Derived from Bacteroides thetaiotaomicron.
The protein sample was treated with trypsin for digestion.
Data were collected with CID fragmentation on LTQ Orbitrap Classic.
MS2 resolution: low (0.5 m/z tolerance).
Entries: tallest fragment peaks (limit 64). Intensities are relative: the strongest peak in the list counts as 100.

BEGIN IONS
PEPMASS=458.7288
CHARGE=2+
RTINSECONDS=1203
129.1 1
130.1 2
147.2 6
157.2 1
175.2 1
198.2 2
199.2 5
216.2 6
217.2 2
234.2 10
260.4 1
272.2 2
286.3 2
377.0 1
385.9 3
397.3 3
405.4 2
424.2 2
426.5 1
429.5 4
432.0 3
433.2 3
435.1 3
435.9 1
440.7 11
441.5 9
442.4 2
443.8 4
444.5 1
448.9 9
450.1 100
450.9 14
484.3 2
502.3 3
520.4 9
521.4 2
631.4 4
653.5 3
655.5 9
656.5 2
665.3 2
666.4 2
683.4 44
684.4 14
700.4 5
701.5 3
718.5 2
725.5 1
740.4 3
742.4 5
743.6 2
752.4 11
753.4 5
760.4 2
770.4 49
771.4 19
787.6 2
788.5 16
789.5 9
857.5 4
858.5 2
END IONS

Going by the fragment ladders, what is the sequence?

The precursor has m/z 458.7288 and charge 2+, which gives a neutral mass of 915.443 Da.

y series | from C-terminus | start H2O + H+ (19.018):
y1 147.2: +128.2 = K/Q
y2 234.2: +87.0 = S
y3 397.3: +163.1 = Y
y4 484.3: +87.0 = S
y5 631.4: +147.1 = F
y6 760.4: +129.0 = E
Last y ion to MH+: 156.1 = R

b series, N-terminal residue first, counted from a proton (1.007):
b2 286.3: +285.3 = maybe E + R, or V + W; order not shown
b3 433.2: +146.9 = F
b4 520.4: +87.2 = S
b5 683.4: +163.0 = Y
b6 770.4: +87.0 = S
Delta (MH+ - H2O - last b): 128.0 = K/Q

REFSYSK matches; calculated mass 915.445 Da. The mass differences alone cannot distinguish K from Q.

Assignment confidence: 99%
Fragment ions:
ion	m/z
parent-H2O++	450.1
b(6)	770.4
b(5)	683.4
b(6) iso1	771.4
b(5) iso1	684.4
b(6)-H2O	752.4
y(2)	234.2
b(4)	520.4
a(5)	655.5
y(2)-H2O	216.2
y(1)	147.2
y(5)	631.4
y(3)	397.3
b(3)	433.2
b(4)-H2O	502.3
b(5)-H2O	665.3
b(2)	286.3
y(6)	760.4
y(4)	484.3
b(4) iso1	521.4